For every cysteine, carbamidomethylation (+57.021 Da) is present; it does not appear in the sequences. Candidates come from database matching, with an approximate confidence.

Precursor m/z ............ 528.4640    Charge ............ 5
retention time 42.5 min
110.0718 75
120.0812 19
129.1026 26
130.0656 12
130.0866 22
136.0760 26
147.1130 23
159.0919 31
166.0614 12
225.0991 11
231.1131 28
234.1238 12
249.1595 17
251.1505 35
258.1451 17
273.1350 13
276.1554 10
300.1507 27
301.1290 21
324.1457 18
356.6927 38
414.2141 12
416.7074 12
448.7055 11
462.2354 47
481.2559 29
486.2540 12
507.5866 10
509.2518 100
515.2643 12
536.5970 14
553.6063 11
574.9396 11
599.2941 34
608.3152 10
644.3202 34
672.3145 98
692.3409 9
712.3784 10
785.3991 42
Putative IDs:
- EFIHYLLDSHRPVGM(ox)DIHWEK	near certain, 99%
PTMs: oxidation on M15
Formula: C121H176N32O33S
Calculated mass: 2637.2798 Da
Error: +1.4 ppm
Intensity explained: 79%
From protein: Carbohydrate sulfotransferase 9 (CHST9, Q7L1S5)
Residues: 332-352
Stretches of unproven order: E1-L7, R11-D16
Annotation:
| m/z | ion |
|---|---|
| 147.1130 | y1 |
| 276.1554 | y2 |
| 462.2354 | y3 |
| 599.2941 | y4 |
| 300.1507 | y4 2+ |
| 712.3784 | y5 |
| 356.6927 | y5 2+ |
| 692.3409 | y11 2+ |
| 507.5866 | y12 3+ |
| 536.5970 | y13 3+ |
| 574.9396 | y14 3+ |
| 129.1026 | y1-H2O |
| 130.0866 | y1-NH3 |
| 258.1451 | y2-H2O |
| 509.2518 | b4-H2O |
| 672.3145 | b5-H2O |
| 785.3991 | b6-H2O |
| 225.0991 | int(SH) |
| 251.1505 | int(IH) |
| 273.1350 | int(HY-CO) |
| 301.1290 | int(HY) |
| 324.1457 | int(HW) |
| 414.2141 | int(IHY) |
| 110.0718 | imm H |
| 120.0812 | imm F |
| 136.0760 | imm Y |
| 159.0919 | imm W |

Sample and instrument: Organism: Homo sapiens. The digest was prepared with trypsin. Method used for fragmentation: HCD.